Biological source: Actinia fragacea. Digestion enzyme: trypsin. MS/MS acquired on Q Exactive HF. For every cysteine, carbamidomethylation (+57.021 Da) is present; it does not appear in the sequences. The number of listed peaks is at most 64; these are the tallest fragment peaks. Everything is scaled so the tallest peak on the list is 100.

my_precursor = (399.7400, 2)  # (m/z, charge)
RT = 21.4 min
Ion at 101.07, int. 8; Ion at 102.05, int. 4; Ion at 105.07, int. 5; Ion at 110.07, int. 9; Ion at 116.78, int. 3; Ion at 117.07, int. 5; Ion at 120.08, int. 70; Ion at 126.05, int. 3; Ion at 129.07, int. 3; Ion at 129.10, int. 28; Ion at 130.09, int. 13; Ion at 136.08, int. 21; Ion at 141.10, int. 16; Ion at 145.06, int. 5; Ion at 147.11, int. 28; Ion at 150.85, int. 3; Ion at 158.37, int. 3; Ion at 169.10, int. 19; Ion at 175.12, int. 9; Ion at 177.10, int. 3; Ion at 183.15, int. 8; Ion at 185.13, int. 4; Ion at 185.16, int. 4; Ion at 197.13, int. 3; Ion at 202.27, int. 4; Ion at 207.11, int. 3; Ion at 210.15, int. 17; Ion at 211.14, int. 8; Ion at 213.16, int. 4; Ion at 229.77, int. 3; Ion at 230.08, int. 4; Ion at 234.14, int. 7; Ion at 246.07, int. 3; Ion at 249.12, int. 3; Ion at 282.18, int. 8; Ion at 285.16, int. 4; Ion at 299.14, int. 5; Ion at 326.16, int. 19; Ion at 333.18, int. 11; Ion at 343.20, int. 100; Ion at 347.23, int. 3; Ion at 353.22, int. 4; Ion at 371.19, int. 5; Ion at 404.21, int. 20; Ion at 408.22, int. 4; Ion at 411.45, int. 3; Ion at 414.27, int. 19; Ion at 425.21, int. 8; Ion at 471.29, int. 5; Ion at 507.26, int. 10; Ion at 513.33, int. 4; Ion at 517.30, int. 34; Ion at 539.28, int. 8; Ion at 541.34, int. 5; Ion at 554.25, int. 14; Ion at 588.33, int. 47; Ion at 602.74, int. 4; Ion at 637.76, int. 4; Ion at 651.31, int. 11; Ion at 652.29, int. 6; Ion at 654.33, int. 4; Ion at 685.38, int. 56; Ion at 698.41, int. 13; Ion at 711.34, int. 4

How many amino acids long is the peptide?
8 amino acid residues.

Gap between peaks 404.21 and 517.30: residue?
Subtraction gives 113.09, which matches the residue mass of leucine or isoleucine (L/I) (113.08).

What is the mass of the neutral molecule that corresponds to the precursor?
Applying (m/z − 1.00728) × 2 yields 797.465 Da.

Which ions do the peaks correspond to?
147.11  y1 +K
333.18  y3 +GE
404.21  y4 +A
517.30  y5 +L
588.33  y6 +A
685.38  y7 +P
343.20  y7 2+
211.14  b2 +IP
282.18  b3 +A
129.10  y1-H2O
130.09  y1-NH3
183.15  a2
101.07  int. AG-CO
129.07  int. AG
141.10  int. PA-CO
169.10  int. PA
185.13  int. AL
353.22  int. PALA
371.19  int. LAGE
539.28  int. PALAGE
102.05  imm E

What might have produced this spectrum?
IPALAGEK
Probability correct: 99%

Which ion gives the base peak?
The peak at m/z 343.20 is the ion y7 2+, which here means the last 7 residues (PALAGEK), charge 2+.

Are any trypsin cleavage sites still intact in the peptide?
Missed sites: 0.

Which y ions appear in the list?
y1, y3, y4, y5, y6 and y7.

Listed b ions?
b2 and b3.